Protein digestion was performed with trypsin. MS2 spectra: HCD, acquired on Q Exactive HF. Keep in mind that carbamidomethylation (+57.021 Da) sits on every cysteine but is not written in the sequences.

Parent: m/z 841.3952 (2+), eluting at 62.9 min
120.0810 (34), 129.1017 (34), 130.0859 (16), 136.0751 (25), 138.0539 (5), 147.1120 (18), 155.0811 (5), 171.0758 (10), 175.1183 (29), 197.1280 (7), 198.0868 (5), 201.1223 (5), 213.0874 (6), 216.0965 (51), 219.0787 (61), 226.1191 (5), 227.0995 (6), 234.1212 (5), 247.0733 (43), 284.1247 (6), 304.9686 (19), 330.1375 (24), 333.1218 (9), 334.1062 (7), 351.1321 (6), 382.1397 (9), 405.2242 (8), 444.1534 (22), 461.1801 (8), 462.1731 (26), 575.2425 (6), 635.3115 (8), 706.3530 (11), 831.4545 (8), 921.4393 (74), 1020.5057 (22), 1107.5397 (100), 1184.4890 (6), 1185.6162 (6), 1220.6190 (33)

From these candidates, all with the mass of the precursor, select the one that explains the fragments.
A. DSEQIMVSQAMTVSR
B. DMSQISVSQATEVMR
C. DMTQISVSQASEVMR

Pick B, DMSQISVSQATEVMR. Per candidate, the matched b and y ions number 1 for A, 11 for B and 3 for C.

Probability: 99%
Marked peaks:
175.12 y1
198.09 int(SQ-H2O)
201.12 int(IS)
216.10 int(SQ)
219.08 a2
247.07 b2
334.11 b3
405.22 y3
444.15 b4-H2O
575.24 b5
635.31 y5
706.35 y6
921.44 y8
1020.51 y9
1107.54 y10
1220.62 y11